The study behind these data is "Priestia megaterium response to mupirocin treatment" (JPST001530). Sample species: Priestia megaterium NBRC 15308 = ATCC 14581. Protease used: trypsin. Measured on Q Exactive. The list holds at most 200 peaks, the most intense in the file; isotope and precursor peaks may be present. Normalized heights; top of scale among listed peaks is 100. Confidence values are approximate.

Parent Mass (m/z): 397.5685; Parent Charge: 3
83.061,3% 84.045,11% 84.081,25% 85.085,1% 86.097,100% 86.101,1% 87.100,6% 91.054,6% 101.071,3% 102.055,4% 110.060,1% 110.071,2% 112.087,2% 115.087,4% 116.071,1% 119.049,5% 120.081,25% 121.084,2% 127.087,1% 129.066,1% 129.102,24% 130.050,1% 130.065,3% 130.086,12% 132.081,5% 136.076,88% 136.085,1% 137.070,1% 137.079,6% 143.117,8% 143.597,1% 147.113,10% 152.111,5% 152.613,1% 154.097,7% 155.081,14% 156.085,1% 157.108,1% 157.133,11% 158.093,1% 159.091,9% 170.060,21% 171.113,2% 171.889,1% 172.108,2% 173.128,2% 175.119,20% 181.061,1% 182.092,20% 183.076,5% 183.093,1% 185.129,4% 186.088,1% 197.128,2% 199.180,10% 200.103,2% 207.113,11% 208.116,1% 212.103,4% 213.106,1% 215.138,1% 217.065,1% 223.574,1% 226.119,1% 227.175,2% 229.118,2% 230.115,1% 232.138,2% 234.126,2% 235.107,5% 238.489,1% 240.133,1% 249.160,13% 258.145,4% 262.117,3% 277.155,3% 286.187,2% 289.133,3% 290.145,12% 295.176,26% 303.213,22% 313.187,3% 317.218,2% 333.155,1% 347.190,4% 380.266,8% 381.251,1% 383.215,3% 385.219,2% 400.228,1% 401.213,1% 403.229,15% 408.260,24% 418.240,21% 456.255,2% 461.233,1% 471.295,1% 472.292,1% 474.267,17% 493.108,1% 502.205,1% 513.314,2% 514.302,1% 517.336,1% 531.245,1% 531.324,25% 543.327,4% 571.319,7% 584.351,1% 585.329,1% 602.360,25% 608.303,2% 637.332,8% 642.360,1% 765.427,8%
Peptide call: QALLYAIDRK (0.70); else QALLYALDRK (0.30)
Precursor neutral mass: 1189.684 Da
Assignments (first sequence):
* 147.113 = y1
* 303.213 = y2
* 152.111 = y2++
* 418.240 = y3
* 531.324 = y4
* 602.360 = y5
* 765.427 = y6
* 383.215 = y6++
* 200.103 = b2
* 313.187 = b3
* 129.102 = y1-H2O
* 130.086 = y1-NH3
* 286.187 = y2-NH3
* 143.597 = y2-NH3++
* 400.228 = y3-H2O
* 401.213 = y3-NH3
* 513.314 = y4-H2O
* 514.302 = y4-NH3
* 584.351 = y5-H2O
* 585.329 = y5-NH3
* 182.092 = b2-H2O
* 183.076 = b2-NH3
* 295.176 = b3-H2O
* 408.260 = b4-H2O
* 571.319 = b5-H2O
* 642.360 = b6-H2O
* 101.071 = a1
* 172.108 = a2
* 157.133 = int. AL-CO
* 185.129 = int. AL
* 199.180 = int. LL-CO
* 207.113 = int. YA-CO
* 227.175 = int. LL
* 229.118 = int. ID
* 235.107 = int. YA
* 249.160 = int. LY-CO
* 277.155 = int. LY
* 385.219 = int. IDR
* 456.255 = int. AIDR
* 84.045 = immonium Q-NH3
* 84.081 = immonium K-NH3
* 86.097 = immonium L/I
* 112.087 = immonium R-NH3
* 136.076 = immonium Y
* 85.085 = immonium K-NH3 isotope
* 87.100 = immonium L/I isotope
* 137.079 = immonium Y isotope
* 152.613 = y2++ isotope
* 208.116 = int. YA-CO isotope